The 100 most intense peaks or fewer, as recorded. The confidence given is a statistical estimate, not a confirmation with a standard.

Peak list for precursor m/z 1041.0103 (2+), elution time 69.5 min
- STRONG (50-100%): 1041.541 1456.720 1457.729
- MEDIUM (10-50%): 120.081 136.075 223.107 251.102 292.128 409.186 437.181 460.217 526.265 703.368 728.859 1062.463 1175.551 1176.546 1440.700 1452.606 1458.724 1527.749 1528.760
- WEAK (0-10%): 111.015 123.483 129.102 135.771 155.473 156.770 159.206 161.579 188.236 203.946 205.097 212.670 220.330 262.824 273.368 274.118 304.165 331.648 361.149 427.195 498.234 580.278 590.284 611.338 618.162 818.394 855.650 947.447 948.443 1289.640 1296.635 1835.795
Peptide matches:
1) GFSYVAPALLDEDLNSNQK (0.99)
Modified residues: none
Elemental formula: C92H141N23O32
Calculated monoisotopic mass: 2080.0113 Da
Precursor mass error: -2.5 ppm
Cleavages seen: 10 of 18
Order not fixed by the main ion series: G1-F2, Y4-V5, P7-L9, N15-K19
Peak annotations: 590.284 (y(5)), 703.368 (y(6)), 818.394 (y(7)), 947.447 (y(8)), 1062.463 (y(9)), 1175.551 (y(10)), 1456.720 (y(13)), 728.859 (y(13)²⁺), 1527.749 (y(14)), 205.097 (b(2)), 292.128 (b(3)), 129.102 (y(1)-H2O), 274.118 (b(3)-H2O), 437.181 (b(4)-H2O), 223.107 (int. SY-CO), 251.102 (int. SY), 120.081 (imm. F), 136.075 (imm. Y), 948.443 (y(8) isotope), 1176.546 (y(10) isotope), 1457.729 (y(13) isotope), 1458.724 (y(13) 2nd isotope), 1528.760 (y(14) isotope)

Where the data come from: Sample source (organism): Actinia fragacea. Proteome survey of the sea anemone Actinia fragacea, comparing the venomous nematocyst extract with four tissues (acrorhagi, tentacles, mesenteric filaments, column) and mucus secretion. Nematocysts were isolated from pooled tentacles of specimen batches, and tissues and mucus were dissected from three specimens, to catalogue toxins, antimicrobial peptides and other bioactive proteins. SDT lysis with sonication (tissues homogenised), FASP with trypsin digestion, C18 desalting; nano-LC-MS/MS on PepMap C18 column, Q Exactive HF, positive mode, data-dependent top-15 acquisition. The peptides come from proteins digested with trypsin. Instrument = Q Exactive HF.